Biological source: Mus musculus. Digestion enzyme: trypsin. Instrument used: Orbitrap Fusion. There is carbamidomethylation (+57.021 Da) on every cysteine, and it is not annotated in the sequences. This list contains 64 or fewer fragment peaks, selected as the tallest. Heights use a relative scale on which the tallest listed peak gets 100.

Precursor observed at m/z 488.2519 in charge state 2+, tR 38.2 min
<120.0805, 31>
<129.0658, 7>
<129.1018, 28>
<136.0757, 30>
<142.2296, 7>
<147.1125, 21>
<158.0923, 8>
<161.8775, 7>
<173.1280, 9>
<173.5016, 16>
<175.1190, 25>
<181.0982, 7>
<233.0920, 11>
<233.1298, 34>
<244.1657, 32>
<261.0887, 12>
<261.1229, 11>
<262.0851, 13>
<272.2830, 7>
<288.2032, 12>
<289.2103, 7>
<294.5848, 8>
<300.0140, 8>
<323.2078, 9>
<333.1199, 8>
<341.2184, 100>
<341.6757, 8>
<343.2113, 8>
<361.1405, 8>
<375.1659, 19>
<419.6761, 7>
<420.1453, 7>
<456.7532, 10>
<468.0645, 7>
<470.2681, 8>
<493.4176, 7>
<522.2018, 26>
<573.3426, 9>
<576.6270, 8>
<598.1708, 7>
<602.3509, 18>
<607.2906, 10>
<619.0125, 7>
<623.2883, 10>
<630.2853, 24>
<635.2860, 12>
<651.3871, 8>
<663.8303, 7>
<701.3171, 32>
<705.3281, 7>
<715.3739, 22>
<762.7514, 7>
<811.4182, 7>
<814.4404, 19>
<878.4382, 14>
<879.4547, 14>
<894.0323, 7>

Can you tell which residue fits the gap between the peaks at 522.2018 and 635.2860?
Here the gap is 113.0842, a match for leucine or isoleucine (L/I) with its residue mass of 113.0841.

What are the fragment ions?
y1 at 147.1125; y2 at 244.1657; y3 at 341.2184; y6 at 715.3739; y7 at 878.4382; b2 at 261.1229; b3 at 375.1659; b4 at 522.2018; b5 at 635.2860; y1-H2O at 129.1018; y3-H2O at 323.2078; y7-CH4SO at 814.4404; a2 at 233.1298; a5 at 607.2906; imm Y at 136.0757

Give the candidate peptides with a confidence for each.
- PYNM[+15.9949]LPPK - 0.99

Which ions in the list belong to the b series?
b2, b3, b4 and b5.

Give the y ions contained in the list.
y1, y2, y3, y6 and y7.

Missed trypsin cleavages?
Count: 0.